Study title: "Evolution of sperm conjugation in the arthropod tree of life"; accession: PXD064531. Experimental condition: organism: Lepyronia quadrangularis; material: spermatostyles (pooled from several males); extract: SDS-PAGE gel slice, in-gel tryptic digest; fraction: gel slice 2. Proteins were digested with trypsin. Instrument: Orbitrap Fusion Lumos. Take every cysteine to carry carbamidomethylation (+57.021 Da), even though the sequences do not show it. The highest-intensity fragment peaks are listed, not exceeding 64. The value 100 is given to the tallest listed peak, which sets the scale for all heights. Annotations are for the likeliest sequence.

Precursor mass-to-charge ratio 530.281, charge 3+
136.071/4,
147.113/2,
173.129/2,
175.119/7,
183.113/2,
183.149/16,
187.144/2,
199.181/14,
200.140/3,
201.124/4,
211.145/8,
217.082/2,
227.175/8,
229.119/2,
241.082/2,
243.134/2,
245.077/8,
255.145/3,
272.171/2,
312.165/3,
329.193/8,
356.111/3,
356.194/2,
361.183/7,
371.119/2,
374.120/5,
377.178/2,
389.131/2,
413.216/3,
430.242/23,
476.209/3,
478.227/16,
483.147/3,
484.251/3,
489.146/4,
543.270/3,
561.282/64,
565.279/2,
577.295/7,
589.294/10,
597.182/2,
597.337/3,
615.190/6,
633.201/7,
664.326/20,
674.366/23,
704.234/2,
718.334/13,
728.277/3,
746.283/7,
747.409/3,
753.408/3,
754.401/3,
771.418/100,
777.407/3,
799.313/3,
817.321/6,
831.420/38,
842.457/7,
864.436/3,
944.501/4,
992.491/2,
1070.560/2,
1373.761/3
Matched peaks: y1+ +R 175.119, y3+ +SD 377.178, y4+ +T 478.227, y5+ +V 577.295, y6+ +S 664.326, y7+ +L 777.407, y8+ +S 864.436, y10+ +GA 992.491, b3+ +NLQ 356.194, b4+ +Q 484.251, b5+ +I 597.337, a2+ 200.140
Proposed peptide: NLQQIGASLSVTSDR
Estimated confidence: probable, 90%
Alternatives: n/a
Modifications: none
Monoisotopic mass: 1587.8216 Da
Matched intensity: 13%
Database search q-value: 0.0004